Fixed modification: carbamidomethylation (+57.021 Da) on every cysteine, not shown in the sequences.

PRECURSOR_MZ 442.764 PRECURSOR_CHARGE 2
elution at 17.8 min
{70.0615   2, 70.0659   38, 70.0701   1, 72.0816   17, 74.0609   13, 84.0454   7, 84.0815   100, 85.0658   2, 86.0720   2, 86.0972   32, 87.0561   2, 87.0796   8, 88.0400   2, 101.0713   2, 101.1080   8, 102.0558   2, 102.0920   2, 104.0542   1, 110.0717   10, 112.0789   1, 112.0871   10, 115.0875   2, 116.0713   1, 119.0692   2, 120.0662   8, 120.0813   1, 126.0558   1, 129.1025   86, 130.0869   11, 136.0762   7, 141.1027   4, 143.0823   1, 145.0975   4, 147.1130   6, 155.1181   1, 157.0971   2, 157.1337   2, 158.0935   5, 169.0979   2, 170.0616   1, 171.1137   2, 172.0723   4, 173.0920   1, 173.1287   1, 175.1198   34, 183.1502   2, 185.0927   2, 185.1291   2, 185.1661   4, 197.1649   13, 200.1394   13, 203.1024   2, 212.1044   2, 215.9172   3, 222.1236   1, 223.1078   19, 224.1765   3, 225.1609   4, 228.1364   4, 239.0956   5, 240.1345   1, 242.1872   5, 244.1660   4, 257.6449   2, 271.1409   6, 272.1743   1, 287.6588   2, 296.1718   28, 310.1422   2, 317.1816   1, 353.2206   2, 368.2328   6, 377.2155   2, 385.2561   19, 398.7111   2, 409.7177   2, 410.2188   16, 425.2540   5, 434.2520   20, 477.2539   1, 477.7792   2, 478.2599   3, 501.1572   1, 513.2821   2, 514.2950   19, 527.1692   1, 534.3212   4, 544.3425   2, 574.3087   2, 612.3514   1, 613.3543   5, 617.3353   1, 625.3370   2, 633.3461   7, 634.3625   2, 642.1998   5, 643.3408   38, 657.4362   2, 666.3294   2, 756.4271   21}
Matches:
1. KLEEPLR, probability 99%
Mods: none
Theoretical neutral mass: 883.5127 Da
Bond coverage: 5 of 6
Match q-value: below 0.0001
Source protein: Integral membrane protein (FRAAL5896, Q0RDE8)
Species: Frankia alni
Neutral mass: 883.513 Da
Residues the ladder does not order: P5-L6
Annotated peaks:
| m/z | ion |
|---|---|
| 175.12 | y1 |
| 385.26 | y3 |
| 514.30 | y4 |
| 643.34 | y5 |
| 756.43 | y6 |
| 242.19 | b2 |
| 158.09 | y1-NH3 |
| 368.23 | y3-NH3 |
| 625.34 | y5-H2O |
| 224.18 | b2-H2O |
| 225.16 | b2-NH3 |
| 353.22 | b3-H2O |
| 101.11 | a1 |
| 434.25 | precursor-NH3++ |
| 70.07 | imm(P) |
| 84.05 | imm(E-H2O) |
| 84.08 | imm(K-NH3) |
| 86.10 | imm(L/I) |
| 102.06 | imm(E) |
| 112.09 | imm(R-NH3) |

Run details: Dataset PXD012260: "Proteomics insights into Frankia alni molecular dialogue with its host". Derived from Frankia alni ACN14a. Sample details: strain: ACN14a. Proteins were subjected to digestion with trypsin. Spectra were acquired on Q Exactive.